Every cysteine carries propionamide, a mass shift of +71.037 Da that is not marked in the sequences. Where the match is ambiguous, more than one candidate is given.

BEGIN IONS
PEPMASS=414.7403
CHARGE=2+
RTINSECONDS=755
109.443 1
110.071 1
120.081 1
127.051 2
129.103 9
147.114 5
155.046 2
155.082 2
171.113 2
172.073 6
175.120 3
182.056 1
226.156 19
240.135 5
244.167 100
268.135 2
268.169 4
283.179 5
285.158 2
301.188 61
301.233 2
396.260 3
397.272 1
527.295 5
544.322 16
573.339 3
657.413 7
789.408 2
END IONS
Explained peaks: 175.120: y1 +R, 544.322: y4 +QQI, 657.413: y5 +I, 172.073: b2 +GN, 285.158: b3 +I, 527.295: y4-17, 155.046: b2-17, 268.135: b3-17
Rank 1: GNIQQIR
Reliability: 80%
Other candidates: something unlisted - 20%

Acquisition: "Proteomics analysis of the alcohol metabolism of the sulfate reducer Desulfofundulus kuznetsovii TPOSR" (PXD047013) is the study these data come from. This sample is of Desulfofundulus sp. TPOSR origin. The sample: strain: TPOSR (DSM 110707); genome: GCF_011393055.1; material: cells; treatment: lactate (20 mM) as electron donor; time: mid-exponential phase. enzyme=trypsin. Precursors were fragmented using HCD; instrument: Orbitrap Exploris 480.